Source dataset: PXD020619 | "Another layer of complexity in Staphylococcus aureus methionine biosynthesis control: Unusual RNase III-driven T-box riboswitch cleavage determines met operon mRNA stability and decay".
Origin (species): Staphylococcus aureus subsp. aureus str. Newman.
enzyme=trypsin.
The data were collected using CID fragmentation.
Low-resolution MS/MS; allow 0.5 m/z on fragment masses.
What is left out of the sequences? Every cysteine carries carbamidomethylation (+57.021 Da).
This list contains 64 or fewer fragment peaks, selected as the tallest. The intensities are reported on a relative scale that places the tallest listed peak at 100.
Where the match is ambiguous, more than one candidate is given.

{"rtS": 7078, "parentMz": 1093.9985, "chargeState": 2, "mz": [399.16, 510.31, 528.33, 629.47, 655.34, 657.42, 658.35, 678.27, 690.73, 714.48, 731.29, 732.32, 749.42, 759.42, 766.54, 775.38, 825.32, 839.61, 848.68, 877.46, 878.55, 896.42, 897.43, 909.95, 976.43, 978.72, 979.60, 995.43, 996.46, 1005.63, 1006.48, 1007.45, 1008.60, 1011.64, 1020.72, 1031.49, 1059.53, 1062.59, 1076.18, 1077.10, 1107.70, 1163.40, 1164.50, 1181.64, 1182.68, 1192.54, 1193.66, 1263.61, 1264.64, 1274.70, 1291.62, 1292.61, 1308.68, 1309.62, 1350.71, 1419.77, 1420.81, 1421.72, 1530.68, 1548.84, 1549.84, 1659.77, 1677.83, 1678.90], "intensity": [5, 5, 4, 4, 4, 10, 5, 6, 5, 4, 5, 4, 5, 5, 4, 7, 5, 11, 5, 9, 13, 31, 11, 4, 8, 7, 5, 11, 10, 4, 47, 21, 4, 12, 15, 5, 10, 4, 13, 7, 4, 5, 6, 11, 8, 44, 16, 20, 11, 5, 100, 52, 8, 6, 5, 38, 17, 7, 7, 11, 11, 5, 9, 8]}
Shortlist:
1. RLEEEGYEWVKEEFGSAE	confident, 99%
Molecular formula: C97H139N23O35
Calculated monoisotopic mass: 2185.9804 Da
Mass error: +0.9 ppm
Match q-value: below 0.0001
Fragment ions: b3+ = 399.16, b4+ = 528.33, a5+ = 629.47, b5+ = 657.42, b5+ iso1 = 658.35, b6+ = 714.48, b13++ = 839.61, b7+ = 877.46, y8+ = 896.42, y8+ iso1 = 897.43, y9+ = 995.43, b8+ = 1006.48, b8+ iso1 = 1007.45, b17-H2O++ = 1011.64, b17++ = 1020.72, y10+ = 1181.64, y10+ iso1 = 1182.68, b9+ = 1192.54, b9+ iso1 = 1193.66, a10+ = 1263.61, b10-NH3+ = 1274.70, b10+ = 1291.62, b10+ iso1 = 1292.61, b11+ = 1419.77, b11+ iso1 = 1420.81, b12+ = 1548.84, b12+ iso1 = 1549.84, b13+ = 1677.83, b13+ iso1 = 1678.90